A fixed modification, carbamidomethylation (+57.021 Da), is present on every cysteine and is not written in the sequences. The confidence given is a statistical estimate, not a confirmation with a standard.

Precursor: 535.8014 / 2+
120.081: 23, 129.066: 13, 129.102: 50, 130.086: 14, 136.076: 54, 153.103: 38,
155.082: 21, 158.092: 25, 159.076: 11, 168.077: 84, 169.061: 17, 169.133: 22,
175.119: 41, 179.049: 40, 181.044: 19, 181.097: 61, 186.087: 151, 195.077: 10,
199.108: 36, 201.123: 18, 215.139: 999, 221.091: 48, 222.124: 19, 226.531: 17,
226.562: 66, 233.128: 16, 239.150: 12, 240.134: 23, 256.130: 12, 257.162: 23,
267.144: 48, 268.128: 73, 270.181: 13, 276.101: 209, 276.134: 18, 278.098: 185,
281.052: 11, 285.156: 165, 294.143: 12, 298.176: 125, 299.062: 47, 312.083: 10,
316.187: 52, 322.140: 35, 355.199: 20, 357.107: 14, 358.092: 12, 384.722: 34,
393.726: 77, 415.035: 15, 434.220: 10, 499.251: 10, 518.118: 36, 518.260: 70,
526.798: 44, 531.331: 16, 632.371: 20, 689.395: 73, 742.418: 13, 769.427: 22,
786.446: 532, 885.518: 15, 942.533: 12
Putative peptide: QGVPGTTAAIR
Match confidence: high, 99%
Elemental formula: C45H79N15O15
Explained intensity: 38%
Bonds covered: 7 of 10
From protein: DUF3798 domain-containing protein (Ferpe_1690, H9UE05)
Species: Fervidobacterium pennivorans
Labelled peaks: a2 158.092, b2-H2O 168.077, b2-NH3 169.061, y1 175.119, b2 186.087, internal PGT 256.130, a3 257.162, b3-H2O 267.144, b3-NH3 268.128, b3 285.156, internal VPGT 355.199, y8-H2O^2 384.722, y8^2 393.726, internal PGTTAA 499.251, prec-H2O^2 526.798, y5 531.331, y6 632.371, y7 689.395, y8-NH3 769.427, y8 786.446, y9 885.518, y10 942.533

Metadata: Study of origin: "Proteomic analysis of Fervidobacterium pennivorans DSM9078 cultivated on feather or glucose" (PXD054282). The sample was prepared from Fervidobacterium pennivorans DSM 9078. Recorded for this sample: strain: DSM 9078; genome: CP003260. Peptides were generated by digestion with trypsin. Spectra from Orbitrap Exploris 480.